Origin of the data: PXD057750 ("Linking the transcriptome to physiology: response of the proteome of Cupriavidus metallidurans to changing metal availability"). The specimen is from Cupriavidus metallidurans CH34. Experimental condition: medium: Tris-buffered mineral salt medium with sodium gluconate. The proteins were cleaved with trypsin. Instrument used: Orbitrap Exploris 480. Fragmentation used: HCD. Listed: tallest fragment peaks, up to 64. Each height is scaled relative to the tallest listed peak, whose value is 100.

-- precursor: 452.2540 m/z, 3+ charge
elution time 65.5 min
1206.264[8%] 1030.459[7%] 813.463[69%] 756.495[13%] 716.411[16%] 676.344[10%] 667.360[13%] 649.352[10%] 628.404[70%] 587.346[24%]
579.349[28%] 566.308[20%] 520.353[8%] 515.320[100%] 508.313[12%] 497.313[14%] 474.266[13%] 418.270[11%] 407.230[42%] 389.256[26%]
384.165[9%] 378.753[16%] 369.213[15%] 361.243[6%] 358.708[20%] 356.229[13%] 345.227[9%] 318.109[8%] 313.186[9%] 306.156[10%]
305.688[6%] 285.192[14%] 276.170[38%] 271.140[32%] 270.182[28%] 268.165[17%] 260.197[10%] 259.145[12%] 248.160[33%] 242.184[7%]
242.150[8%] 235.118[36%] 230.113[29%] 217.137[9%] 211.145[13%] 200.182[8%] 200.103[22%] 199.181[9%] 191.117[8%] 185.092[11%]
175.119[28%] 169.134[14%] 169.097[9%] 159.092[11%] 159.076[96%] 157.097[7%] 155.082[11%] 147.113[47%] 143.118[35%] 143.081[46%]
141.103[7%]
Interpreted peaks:
m/z 147.113: y1
m/z 248.160: y2
m/z 361.243: y3
m/z 508.313: y4
m/z 579.349: y5
m/z 716.411: y6
m/z 358.708: y6++
m/z 813.463: y7
m/z 407.230: y7++
m/z 159.076: b2
m/z 230.113: b3
m/z 200.103: internal-AAG
m/z 242.150: internal-AGI
m/z 268.165: internal-GIP
m/z 271.140: internal-AAAG
m/z 306.156: internal-PHA
m/z 313.186: internal-AAGI
m/z 566.308: internal-PHAFL
m/z 667.360: internal-PHAFLT
Leading candidate: SAAAAGIPHAFLTK 99%
Chemical formula: C62H99N17O17 | Mass error: -0.2 ppm | Intensity explained: 41% | Backbone bonds with an ion: 9 of 13 | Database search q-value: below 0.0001 | From protein: 23S rRNA methyltransferase (rlmB, Q1LNE3) | Protein positions: 133-146 | Protein's organism: Cupriavidus metallidurans | Order not shown by the fragments: S1-A2, A4-I7
Probably mixed in: FKLPGLTK (2+, m/z 452.29): b2 276.170, b3 389.256, y5 515.320, y6 628.404, y7 756.495